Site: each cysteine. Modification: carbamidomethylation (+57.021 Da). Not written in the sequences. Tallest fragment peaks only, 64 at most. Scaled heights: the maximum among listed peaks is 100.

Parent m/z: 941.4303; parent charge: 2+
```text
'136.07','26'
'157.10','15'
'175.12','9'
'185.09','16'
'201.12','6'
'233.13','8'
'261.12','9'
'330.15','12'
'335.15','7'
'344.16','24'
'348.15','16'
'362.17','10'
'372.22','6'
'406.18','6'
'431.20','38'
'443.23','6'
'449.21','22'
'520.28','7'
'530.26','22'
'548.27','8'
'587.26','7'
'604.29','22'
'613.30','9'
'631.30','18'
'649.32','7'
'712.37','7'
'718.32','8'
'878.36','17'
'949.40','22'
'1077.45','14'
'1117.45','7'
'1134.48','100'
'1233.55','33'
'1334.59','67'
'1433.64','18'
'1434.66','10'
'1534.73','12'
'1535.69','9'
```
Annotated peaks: 175.12 = y1 +R; 335.15 = y2 +C; 406.18 = y3 +A; 604.29 = y5 +PT; 718.32 = y6 +N; 878.36 = y7 +C; 949.40 = y8 +A; 1077.45 = y9 +Q; 1134.48 = y10 +G; 1233.55 = y11 +V; 1334.59 = y12 +T; 1433.64 = y13 +V; 1534.73 = y14 +T; 185.09 = b2 +SP; 348.15 = b3 +Y; 449.21 = b4 +T; 548.27 = b5 +V; 649.32 = b6 +T; 587.26 = y5-NH3; 1117.45 = y10-NH3; 330.15 = b3-H2O; 431.20 = b4-H2O; 530.26 = b5-H2O; 631.30 = b6-H2O; 157.10 = a2; 520.28 = a5; 201.12 = internal TV; 233.13 = internal PY-CO; 261.12 = internal PY; 362.17 = internal PYT; 136.07 = immonium Y
Candidate: SPYTVTVGQACNPTACR, almost certain, 99%
Molecular formula: C77H124N24O27S2; Monoisotopic mass: 1880.8509 Da; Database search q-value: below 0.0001; Species: Rattus norvegicus; Neutral mass: 1880.846 Da

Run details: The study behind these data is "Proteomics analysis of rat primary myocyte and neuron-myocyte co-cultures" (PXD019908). Sampled organism(s): Rattus norvegicus. Proteolytic enzyme: trypsin. Data acquired on Q Exactive.